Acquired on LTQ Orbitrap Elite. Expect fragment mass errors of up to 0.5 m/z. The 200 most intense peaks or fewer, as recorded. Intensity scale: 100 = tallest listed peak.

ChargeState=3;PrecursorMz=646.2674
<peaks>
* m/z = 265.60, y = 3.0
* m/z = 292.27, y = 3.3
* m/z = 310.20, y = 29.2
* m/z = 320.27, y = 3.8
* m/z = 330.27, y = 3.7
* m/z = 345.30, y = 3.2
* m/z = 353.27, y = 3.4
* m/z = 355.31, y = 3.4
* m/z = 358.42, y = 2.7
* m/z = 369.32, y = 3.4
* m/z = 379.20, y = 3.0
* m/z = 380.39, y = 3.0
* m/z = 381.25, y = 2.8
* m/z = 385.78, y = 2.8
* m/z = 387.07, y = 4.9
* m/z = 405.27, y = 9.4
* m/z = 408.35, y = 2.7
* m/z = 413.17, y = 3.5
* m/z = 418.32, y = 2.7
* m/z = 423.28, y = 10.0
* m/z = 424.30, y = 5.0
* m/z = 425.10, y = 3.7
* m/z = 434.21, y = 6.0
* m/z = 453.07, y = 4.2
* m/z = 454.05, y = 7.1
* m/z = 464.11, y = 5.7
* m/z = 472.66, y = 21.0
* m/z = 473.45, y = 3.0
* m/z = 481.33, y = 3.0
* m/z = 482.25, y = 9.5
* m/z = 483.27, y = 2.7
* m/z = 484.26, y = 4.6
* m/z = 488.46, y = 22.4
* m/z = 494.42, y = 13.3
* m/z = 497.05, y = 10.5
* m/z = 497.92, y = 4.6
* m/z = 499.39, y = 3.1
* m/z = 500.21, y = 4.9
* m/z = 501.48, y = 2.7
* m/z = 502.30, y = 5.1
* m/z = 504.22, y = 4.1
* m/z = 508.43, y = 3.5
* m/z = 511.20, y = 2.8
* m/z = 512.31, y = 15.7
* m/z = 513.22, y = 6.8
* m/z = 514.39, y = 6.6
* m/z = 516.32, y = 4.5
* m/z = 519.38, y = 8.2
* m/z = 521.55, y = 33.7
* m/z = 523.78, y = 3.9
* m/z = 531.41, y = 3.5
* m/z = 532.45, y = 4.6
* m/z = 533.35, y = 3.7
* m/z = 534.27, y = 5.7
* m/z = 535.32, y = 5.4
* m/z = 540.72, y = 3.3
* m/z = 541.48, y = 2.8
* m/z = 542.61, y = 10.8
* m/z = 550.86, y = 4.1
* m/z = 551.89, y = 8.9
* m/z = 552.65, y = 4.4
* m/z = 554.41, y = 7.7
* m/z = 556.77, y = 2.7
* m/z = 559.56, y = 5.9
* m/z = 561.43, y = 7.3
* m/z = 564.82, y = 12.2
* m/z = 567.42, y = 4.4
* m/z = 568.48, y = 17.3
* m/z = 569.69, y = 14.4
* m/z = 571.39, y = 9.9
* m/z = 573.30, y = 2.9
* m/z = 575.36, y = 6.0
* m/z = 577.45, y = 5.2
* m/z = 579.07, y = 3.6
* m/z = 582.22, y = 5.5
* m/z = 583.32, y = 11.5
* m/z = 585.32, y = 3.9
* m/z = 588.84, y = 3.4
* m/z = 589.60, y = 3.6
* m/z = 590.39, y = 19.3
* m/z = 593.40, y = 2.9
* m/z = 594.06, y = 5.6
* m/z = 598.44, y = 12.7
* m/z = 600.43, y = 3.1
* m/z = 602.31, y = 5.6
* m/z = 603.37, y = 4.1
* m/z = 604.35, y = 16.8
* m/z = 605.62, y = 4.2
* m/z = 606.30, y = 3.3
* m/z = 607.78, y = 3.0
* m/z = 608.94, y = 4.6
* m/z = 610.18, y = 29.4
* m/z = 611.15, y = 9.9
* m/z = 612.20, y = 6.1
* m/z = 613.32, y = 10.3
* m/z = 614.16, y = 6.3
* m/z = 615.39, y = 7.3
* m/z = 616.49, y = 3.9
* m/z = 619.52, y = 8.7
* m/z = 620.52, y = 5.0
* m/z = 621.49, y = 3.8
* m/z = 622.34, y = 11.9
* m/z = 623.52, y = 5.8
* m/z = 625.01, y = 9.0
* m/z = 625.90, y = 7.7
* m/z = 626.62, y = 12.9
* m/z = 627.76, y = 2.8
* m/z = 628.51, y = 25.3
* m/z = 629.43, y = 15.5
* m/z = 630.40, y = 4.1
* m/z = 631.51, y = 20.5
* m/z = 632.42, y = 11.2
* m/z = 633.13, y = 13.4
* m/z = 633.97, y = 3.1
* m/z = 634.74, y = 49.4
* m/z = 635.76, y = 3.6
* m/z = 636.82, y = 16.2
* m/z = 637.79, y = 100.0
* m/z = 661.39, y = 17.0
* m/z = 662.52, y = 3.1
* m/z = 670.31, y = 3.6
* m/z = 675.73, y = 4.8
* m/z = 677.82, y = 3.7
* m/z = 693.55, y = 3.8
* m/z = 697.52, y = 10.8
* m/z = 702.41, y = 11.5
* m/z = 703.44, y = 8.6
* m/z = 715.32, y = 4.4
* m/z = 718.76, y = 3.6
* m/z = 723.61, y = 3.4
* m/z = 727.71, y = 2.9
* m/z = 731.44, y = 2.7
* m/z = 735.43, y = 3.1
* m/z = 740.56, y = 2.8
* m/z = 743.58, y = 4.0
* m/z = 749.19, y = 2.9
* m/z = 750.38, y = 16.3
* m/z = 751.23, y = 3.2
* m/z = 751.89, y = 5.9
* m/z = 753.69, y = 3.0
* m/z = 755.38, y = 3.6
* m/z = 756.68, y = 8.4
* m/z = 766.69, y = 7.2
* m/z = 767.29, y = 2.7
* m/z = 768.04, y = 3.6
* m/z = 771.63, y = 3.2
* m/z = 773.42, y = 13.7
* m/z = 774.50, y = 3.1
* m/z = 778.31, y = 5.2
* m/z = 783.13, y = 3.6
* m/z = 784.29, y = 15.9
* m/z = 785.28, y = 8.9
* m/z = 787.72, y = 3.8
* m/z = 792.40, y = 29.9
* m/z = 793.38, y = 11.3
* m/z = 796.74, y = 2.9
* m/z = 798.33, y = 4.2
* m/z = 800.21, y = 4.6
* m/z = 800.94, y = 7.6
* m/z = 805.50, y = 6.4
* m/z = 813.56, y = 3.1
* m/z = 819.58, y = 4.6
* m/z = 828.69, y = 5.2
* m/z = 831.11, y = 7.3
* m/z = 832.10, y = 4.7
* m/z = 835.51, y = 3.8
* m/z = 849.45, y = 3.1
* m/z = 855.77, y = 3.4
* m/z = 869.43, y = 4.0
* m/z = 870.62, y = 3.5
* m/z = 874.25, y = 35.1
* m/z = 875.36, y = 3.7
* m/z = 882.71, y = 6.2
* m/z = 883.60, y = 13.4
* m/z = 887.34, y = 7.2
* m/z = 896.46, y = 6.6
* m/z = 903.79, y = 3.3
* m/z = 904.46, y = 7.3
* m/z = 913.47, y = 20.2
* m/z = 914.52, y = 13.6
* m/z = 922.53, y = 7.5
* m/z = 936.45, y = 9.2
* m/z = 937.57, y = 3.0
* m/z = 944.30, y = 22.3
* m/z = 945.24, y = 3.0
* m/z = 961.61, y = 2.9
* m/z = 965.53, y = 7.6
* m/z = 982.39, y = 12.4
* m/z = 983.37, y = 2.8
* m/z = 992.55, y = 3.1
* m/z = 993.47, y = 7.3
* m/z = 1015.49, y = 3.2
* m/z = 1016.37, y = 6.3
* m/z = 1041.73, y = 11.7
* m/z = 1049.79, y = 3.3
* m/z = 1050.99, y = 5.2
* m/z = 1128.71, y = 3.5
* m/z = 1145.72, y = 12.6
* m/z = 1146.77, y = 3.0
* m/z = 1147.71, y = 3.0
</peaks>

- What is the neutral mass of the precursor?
  That works out to 1935.780 Da: (m/z − 1.00728) × 3.

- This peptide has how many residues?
  It contains 17 residues.

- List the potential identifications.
  TAFNTDQGSAC(cam)SYEEEK [almost certain]

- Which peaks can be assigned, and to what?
  405.27 [y3]; 434.21 [b4]; 534.27 [y4]; 551.89 [y9++]; 778.31 [b7]; 784.29 [y6]; 785.28 [y6 13C]; 874.25 [y15-H2O++ or y15-NH3++]; 944.30 [y7]; 945.24 [y7 13C]; 993.47 [b10]; 1015.49 [y8]

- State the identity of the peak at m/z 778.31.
  m/z: 778.31 | Ion: b7 | Description: the first 7 residues (TAFNTDQ), charge 1+

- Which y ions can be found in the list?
  y3, y4, y6, y7, y8 and y9.

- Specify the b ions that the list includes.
  b4, b7 and b10.